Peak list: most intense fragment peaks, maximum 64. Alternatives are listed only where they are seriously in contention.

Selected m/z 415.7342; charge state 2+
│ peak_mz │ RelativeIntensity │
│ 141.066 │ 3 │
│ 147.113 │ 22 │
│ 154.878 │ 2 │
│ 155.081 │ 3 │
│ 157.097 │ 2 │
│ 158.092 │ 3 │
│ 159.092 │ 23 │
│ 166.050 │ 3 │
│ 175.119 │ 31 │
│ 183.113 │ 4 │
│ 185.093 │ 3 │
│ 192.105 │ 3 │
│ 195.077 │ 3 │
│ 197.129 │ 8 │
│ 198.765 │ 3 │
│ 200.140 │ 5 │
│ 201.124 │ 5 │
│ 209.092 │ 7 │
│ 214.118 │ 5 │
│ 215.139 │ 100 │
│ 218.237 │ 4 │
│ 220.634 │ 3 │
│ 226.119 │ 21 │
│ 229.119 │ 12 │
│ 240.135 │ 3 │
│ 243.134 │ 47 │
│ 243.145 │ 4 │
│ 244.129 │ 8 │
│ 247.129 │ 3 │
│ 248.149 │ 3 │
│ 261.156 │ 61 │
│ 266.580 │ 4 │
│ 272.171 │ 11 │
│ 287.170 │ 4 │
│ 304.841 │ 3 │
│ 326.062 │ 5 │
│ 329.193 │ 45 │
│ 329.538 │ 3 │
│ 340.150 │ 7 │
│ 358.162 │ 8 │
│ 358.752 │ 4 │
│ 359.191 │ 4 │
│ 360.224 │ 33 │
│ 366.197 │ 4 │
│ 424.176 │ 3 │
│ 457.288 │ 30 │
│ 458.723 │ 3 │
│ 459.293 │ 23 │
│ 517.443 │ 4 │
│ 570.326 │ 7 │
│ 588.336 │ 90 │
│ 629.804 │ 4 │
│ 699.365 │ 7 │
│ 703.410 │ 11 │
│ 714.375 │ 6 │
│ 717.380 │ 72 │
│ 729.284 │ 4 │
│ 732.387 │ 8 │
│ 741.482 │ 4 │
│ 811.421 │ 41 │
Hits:
* LEEVVNK: high, 99%
Molecular formula: C36H63N9O13
Monoisotopic mass: 829.4545 Da
Mass error: -0.8 ppm
Intensity explained: 60%
Backbone bonds with an ion: 6 of 6
Protein: Zinc finger CCCH domain-containing protein 15 (Zc3h15, Q3TIV5)
Location: 158-164
Organism: Mus musculus
Precursor neutral mass: 829.454 Da
Fragment ions: 147.113 = y(1), 201.124 = int. EV-CO, 214.118 = int. VN, 215.139 = a(2), 229.119 = int. EV, 243.134 = b(2), 243.145 = y(2)-H2O, 244.129 = y(2)-NH3, 261.156 = y(2), 340.150 = int. EEV-H2O, 358.162 = int. EEV, 359.191 = y(6)(2+), 360.224 = y(3), 459.293 = y(4), 570.326 = y(5)-H2O, 588.336 = y(5), 699.365 = y(6)-H2O, 717.380 = y(6)

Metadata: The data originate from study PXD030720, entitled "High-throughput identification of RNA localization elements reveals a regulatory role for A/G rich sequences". Sample species: Mus musculus. The study identifies RNA sequence elements in mouse 3′ UTRs that direct transcripts to neurites, using a massively parallel reporter assay in neuronal cell lines. Proteins binding the identified localization elements were found by pull-down with desthiobiotinylated RNA probes from lysates of differentiated CAD or N2a cells, followed by LC-MS/MS. Enzymatic digestion was performed using trypsin. Measured on Q Exactive HF. The peak lists were processed by MaxQuant, which moves fragments of known charge to their 1+ m/z.